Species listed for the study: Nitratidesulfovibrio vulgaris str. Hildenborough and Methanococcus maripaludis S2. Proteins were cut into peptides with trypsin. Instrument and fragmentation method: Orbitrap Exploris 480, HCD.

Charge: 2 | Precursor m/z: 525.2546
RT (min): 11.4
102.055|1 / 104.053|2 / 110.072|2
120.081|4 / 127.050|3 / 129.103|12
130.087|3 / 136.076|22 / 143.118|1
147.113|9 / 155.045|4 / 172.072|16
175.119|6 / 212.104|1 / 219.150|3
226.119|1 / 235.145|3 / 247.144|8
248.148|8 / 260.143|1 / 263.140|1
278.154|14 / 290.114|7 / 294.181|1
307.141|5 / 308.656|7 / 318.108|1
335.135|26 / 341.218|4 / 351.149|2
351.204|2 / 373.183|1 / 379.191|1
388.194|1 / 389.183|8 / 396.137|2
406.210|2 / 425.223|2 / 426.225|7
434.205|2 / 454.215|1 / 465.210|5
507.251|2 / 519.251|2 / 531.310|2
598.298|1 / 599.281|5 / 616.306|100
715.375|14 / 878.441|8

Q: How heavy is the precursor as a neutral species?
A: First m/z − 1.00728, then × 2: 1048.495 Da.

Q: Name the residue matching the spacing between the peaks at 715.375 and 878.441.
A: Difference 163.066, in line with tyrosine (Y) (residue mass 163.063).

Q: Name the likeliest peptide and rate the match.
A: GNYVPNTER
Conf.: very high

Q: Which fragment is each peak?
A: imm. E at 102.055; imm. Y at 136.076; b2-NH3 at 155.045; b2 at 172.072; y1 at 175.119; int PN at 212.104; int YV-CO at 235.145; int YV at 263.140; a3 at 307.141; y5++ at 308.656; b3-NH3 at 318.108; b3 at 335.135; a4 at 406.210; b4 at 434.205; y4 at 519.251; y5-H2O at 598.298; y5-NH3 at 599.281; y5 at 616.306; y6 at 715.375; y7 at 878.441

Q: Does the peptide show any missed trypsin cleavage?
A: Count: 0.

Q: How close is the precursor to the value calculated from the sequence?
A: Error +0.8 ppm vs. calculated m/z 525.2542.

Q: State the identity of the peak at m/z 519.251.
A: The annotation at m/z 519.251 is y4, which stands for the last 4 residues (NTER), charge 1+.

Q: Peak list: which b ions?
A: b2, b3 and b4.